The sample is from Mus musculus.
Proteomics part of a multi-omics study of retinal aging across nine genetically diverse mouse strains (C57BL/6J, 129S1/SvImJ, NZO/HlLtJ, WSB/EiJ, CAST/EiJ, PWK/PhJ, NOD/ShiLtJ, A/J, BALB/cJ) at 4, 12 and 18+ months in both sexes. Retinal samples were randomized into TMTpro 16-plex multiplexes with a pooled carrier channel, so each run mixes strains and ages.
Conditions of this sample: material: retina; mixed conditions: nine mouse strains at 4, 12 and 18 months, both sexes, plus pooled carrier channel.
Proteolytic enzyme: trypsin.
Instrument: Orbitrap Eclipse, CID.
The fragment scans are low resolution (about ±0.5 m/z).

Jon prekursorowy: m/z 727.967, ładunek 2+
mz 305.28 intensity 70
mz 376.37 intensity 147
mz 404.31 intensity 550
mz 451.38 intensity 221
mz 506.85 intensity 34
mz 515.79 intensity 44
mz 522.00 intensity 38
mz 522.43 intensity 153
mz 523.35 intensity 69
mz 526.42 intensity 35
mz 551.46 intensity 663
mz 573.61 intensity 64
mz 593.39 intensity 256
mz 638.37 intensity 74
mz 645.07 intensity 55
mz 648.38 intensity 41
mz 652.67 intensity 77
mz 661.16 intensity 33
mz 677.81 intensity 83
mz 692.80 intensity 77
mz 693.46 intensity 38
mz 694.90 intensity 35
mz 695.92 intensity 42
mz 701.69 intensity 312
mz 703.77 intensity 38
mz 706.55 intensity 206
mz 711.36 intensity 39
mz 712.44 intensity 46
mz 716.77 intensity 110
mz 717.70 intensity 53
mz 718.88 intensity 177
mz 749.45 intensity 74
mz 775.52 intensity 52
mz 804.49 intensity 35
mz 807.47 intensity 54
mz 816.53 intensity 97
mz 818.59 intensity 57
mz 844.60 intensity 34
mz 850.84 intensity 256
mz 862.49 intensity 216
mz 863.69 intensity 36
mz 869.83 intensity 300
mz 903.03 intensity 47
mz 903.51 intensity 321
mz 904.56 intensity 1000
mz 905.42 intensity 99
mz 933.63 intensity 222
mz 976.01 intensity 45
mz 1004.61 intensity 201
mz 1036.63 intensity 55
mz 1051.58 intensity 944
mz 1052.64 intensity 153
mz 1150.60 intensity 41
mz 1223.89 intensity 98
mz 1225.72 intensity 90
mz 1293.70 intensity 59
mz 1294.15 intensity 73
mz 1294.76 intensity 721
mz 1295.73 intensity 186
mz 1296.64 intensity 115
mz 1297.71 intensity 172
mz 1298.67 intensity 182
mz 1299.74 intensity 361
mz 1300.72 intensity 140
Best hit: [TMTpro]-VFPTLAAK[TMTpro] (confident)
Share of listed intensity explained: 52%
Backbone bonds with an ion: 7 of 7
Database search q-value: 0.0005
Protein: Programmed cell death 6-interacting protein (Pdcd6ip, Q9WU78)
Taxon: Mus musculus
Order not shown by the fragments: none
Interpreted peaks:
mz 305.28 intensity 70 ?
mz 376.37 intensity 147 a(1)+
mz 404.31 intensity 550 b(1)+
mz 451.38 intensity 221 y(1)+
mz 506.85 intensity 34 ?
mz 515.79 intensity 44 ?
mz 522.00 intensity 38 ?
mz 522.43 intensity 153 y(2)+
mz 523.35 intensity 69 ?
mz 526.42 intensity 35 y(7)++
mz 551.46 intensity 663 b(2)+
mz 573.61 intensity 64 ?
mz 593.39 intensity 256 y(3)+
mz 638.37 intensity 74 ?
mz 645.07 intensity 55 ?
mz 648.38 intensity 41 b(3)+
mz 652.67 intensity 77 ?
mz 661.16 intensity 33 ?
mz 677.81 intensity 83 ?
mz 692.80 intensity 77 ?
mz 693.46 intensity 38 ?
mz 694.90 intensity 35 ?
mz 695.92 intensity 42 ?
mz 701.69 intensity 312 ?
mz 703.77 intensity 38 ?
mz 706.55 intensity 206 y(4)+
mz 711.36 intensity 39 ?
mz 712.44 intensity 46 ?
mz 716.77 intensity 110 ?
mz 717.70 intensity 53 ?
mz 718.88 intensity 177 precursor-H2O++
mz 749.45 intensity 74 b(4)+
mz 775.52 intensity 52 ?
mz 804.49 intensity 35 ?
mz 807.47 intensity 54 y(5)+
mz 816.53 intensity 97 ?
mz 818.59 intensity 57 ?
mz 844.60 intensity 34 b(5)-H2O+
mz 850.84 intensity 256 ?
mz 862.49 intensity 216 b(5)+
mz 863.69 intensity 36 ?
mz 869.83 intensity 300 ?
mz 903.03 intensity 47 ?
mz 903.51 intensity 321 ?
mz 904.56 intensity 1000 y(6)+
mz 905.42 intensity 99 y(6)+ isotope
mz 933.63 intensity 222 b(6)+
mz 976.01 intensity 45 ?
mz 1004.61 intensity 201 b(7)+
mz 1036.63 intensity 55 ?
mz 1051.58 intensity 944 y(7)+
mz 1052.64 intensity 153 y(7)+ isotope
mz 1150.60 intensity 41 ?
mz 1223.89 intensity 98 ?
mz 1225.72 intensity 90 ?
mz 1293.70 intensity 59 ?
mz 1294.15 intensity 73 ?
mz 1294.76 intensity 721 ?
mz 1295.73 intensity 186 ?
mz 1296.64 intensity 115 ?
mz 1297.71 intensity 172 ?
mz 1298.67 intensity 182 ?
mz 1299.74 intensity 361 ?
mz 1300.72 intensity 140 ?